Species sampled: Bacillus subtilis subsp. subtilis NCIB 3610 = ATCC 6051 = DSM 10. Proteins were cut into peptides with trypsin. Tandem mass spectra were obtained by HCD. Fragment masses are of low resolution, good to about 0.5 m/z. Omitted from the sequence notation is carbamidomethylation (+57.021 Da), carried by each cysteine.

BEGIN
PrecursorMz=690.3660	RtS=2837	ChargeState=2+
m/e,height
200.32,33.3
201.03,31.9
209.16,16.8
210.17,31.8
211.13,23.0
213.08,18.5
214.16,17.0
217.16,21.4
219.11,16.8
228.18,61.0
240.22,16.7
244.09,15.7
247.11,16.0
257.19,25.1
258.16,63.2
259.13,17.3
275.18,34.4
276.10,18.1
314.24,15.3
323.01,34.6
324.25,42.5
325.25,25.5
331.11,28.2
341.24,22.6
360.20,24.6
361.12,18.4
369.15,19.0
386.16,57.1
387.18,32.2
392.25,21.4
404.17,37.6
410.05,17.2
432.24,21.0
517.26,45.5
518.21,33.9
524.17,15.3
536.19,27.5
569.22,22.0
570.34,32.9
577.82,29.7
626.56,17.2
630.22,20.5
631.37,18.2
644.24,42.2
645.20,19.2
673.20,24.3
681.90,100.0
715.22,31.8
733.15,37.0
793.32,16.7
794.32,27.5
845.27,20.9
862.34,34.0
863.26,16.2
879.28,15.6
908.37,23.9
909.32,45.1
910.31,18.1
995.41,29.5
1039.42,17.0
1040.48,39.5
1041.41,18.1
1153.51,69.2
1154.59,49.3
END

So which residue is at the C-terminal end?
Lysine (K).

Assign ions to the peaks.
y2: 275.18
y3: 404.17
y4: 517.26
y5: 630.22
y6: 793.32
y7: 908.37
y8: 1039.42
y10²⁺: 626.56
b2: 228.18
b3: 341.24
y2-H2O: 257.19
b2-H2O: 210.17
b3-NH3: 324.25
b5-H2O: 569.22
b7-H2O: 845.27
a2: 200.32

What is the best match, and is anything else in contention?
QVLMDYIIEQK
How sure: 99%

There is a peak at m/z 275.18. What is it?
Assignment for m/z 275.18: y2, i.e. the last 2 residues (QK), charge 1+.

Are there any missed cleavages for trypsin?
None.

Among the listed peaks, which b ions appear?
b2 and b3.

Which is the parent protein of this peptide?
Trifunctional nucleotide phosphoesterase protein YfkN (yfkN, O34313), residues 587 to 597.